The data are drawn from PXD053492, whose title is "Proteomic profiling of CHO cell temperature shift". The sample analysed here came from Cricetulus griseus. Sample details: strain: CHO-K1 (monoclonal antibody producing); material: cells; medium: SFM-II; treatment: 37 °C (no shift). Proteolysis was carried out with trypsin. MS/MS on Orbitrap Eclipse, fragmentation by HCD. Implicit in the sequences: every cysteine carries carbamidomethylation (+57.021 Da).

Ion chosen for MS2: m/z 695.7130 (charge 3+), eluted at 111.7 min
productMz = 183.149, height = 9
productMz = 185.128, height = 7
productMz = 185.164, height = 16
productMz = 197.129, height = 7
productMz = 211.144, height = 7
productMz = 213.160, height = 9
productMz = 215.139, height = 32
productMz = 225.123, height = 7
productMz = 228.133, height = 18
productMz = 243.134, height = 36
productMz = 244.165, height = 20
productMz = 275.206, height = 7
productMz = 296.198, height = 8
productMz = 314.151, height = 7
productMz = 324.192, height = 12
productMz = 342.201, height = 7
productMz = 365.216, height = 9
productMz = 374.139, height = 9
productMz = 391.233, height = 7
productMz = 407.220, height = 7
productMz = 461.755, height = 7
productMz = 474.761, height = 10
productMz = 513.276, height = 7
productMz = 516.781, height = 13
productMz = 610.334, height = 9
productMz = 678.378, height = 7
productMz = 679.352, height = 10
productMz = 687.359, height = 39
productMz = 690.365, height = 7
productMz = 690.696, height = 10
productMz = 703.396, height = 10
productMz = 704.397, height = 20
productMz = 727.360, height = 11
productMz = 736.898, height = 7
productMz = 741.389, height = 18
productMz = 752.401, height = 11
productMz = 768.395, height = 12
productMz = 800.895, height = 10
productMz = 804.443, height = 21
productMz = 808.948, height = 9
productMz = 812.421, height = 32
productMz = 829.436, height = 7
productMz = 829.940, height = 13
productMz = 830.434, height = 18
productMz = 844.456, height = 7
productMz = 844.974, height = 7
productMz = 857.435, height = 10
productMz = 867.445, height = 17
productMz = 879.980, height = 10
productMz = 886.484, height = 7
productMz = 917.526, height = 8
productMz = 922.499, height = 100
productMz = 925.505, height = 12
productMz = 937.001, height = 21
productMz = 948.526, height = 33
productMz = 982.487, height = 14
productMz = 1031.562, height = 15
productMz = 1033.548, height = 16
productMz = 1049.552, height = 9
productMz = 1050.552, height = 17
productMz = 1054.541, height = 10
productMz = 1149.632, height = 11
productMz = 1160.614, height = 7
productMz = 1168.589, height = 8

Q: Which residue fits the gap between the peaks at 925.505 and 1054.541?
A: The distance between the peaks is 129.036, which fits the residue mass of glutamate (E), 129.043.

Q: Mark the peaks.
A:
275.206: y2
703.396: y6
804.443: y7
917.526: y8
1031.562: y9
1160.614: y10
513.276: b5
741.389: b7
812.421: b8
925.505: b9
1054.541: b10
1168.589: b11

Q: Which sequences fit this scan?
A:
1. GRDAILDALENLTADELKK, probability 0.99

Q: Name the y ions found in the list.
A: y2, y6, y7, y8, y9 and y10.

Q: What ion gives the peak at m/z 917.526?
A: m/z 917.526 is y8: the last 8 residues (LTADELKK), charge 1+.

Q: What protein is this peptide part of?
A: Apoptosis-associated speck-like protein containing a CARD (LOC100757158, A0A061IB78), residues 2 to 20 (not unique: other genes encoding it, 1).